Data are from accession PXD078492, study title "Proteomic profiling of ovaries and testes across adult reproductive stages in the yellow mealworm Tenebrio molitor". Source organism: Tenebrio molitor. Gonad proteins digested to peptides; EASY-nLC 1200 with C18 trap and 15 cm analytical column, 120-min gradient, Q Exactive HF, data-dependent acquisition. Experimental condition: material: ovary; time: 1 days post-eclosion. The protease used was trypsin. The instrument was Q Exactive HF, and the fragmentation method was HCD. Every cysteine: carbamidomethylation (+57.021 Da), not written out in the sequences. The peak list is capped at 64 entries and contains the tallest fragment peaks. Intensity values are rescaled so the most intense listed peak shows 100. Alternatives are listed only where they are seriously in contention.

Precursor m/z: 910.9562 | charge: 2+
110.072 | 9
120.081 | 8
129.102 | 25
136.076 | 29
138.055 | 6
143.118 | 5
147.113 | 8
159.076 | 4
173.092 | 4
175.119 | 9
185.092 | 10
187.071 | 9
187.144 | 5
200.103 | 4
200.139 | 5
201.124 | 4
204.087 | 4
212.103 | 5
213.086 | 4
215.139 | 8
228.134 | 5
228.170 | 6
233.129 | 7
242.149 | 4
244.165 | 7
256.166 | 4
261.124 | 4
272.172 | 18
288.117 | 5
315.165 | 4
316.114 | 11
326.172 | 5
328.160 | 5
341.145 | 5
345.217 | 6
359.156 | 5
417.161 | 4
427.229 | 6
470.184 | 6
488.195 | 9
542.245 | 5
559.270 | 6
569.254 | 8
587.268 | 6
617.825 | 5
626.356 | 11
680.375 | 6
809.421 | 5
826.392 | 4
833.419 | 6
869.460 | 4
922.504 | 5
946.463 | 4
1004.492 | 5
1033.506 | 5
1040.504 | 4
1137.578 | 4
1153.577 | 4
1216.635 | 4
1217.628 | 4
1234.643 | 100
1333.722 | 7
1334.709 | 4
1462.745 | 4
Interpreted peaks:
* 120.081 = immonium F
* 159.076 = internal-TG
* 173.092 = b2
* 175.119 = y1
* 185.092 = internal-PS
* 187.071 = internal-GE
* 212.103 = b3-H2O
* 242.149 = internal-QL
* 288.117 = internal-TGE
* 316.114 = internal-GEE
* 326.172 = internal-EVP
* 341.145 = b4-H2O
* 359.156 = b4
* 417.161 = internal-TGEE
* 470.184 = b5-H2O
* 488.195 = b5
* 559.270 = a6
* 569.254 = b6-H2O
* 587.268 = b6
* 617.825 = y11++
* 680.375 = y6
* 809.421 = y7
* 922.504 = y8
* 1137.578 = y10
* 1216.635 = y11-H2O
* 1217.628 = y11-NH3
* 1234.643 = y11
* 1333.722 = y12
* 1462.745 = y13
Assignment: ATGEEVPSQLETSFGLR
Match probability: 99%
Alternatives: none
PTMs: none
Chemical formula: C78H125N21O29
Calculated mass: 1819.8952 Da
Explained intensity: 52%
Bond coverage: 9 of 16
Species: Tenebrio molitor
Observed mass: 1819.898 Da
Residues the ladder does not order: A1-T2, G3-E4, S8-Q9, T12-L16